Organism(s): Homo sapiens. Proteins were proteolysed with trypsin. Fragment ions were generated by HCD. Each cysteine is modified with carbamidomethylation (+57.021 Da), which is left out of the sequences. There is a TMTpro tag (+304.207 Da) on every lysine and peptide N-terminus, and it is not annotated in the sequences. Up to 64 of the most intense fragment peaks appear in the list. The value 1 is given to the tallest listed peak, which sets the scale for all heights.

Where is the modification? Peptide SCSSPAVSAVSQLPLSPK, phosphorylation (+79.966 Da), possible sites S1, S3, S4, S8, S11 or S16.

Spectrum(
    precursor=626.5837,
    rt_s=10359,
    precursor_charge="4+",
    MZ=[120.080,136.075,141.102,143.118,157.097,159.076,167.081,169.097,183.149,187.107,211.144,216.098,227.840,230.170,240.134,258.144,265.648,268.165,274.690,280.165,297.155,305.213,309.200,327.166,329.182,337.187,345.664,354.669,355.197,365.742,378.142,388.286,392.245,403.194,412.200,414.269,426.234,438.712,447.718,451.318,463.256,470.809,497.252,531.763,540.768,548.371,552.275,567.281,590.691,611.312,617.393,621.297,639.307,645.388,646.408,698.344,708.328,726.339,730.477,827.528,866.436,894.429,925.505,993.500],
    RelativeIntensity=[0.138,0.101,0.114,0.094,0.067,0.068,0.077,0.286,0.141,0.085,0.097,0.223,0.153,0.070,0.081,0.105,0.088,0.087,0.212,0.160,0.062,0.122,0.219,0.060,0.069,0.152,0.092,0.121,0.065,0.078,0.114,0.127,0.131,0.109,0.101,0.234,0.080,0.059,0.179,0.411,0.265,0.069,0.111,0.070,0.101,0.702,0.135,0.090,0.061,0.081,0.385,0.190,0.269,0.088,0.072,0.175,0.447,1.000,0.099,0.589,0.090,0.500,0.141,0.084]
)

S16 fits y5²⁺ at 463.256 and y5 at 925.505; the alternative, S11, fails to. Ion evidence (y5²⁺ at 463.256 and y5 at 925.505) fits S16, not S8. Fits S16, not S4: y5²⁺ at 463.256, b4 at 726.339 and b6 at 894.429. Localized to S16: SCSSPAVSAVSQLPLS[+79.9663]PK.

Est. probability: 99%
Fragment assignments: 726.339 (b4), 548.371 (y2), 827.528 (y5-H3PO4), 894.429 (b6), 708.328 (b4-H2O), 451.318 (y1), 617.393 (y3-H3PO4), 169.097 (internal PA), 639.307 (b3), 463.256 (y5²⁺), 414.269 (y5-H3PO4²⁺), 216.098 (internal SQ), 309.200 (y3-H3PO4²⁺), 274.690 (y2²⁺), 621.297 (b3-H2O), 698.344 (y3-NH3), 925.505 (y5), 183.149 (internal LP-CO), 552.275 (b2), 392.245 (b1), 305.213 (tag ion), 141.102 (internal PA-CO), 378.142 (internal PLS[+79.9663]), 258.144 (internal AVS), 730.477 (y4-H3PO4), 211.144 (internal LP), 866.436 (a6), 268.165 (internal PAV), 187.107 (internal VS), 993.500 (b7), 240.134 (internal AVS-H2O), 611.312 (a3), 426.234 (internal SQLP), 365.742 (y4-H3PO4²⁺), 329.182 (internal SQL), 470.809 (y6-H3PO4²⁺), 159.076 (internal SA), 355.197 (internal SPAV)